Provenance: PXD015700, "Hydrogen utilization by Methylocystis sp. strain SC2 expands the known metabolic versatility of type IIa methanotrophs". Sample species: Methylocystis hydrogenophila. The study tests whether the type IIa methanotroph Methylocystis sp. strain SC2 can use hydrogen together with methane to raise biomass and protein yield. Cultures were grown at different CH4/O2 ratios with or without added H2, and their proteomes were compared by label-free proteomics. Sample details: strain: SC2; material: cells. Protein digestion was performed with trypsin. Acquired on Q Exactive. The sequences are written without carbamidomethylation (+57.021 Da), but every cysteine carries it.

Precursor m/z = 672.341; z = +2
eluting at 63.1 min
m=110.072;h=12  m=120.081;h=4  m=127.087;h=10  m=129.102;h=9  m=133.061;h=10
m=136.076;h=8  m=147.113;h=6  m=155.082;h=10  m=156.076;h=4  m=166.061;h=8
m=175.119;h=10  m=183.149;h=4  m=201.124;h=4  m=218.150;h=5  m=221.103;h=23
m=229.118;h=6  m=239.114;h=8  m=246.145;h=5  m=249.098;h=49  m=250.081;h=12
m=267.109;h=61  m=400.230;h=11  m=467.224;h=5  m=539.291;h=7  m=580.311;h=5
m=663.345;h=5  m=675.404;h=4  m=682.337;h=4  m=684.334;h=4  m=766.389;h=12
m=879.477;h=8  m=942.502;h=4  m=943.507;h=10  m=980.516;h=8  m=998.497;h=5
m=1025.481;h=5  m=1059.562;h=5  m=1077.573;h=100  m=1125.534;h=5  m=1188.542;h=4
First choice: EHPTLWIYER - 99%
Chemical formula: C63H90N16O17
Theoretical neutral mass: 1342.6670 Da
Intensity explained: 62%
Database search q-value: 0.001
Fragment annotation: [(110.072, "H immonium"), (136.076, "Y immonium"), (175.119, "y1"), (239.114, "a2"), (249.098, "b2-H2O"), (267.109, "b2"), (467.224, "y3"), (539.291, "y8++"), (580.311, "y4"), (766.389, "y5"), (879.477, "y6"), (980.516, "y7"), (1059.562, "y8-H2O"), (1077.573, "y8")]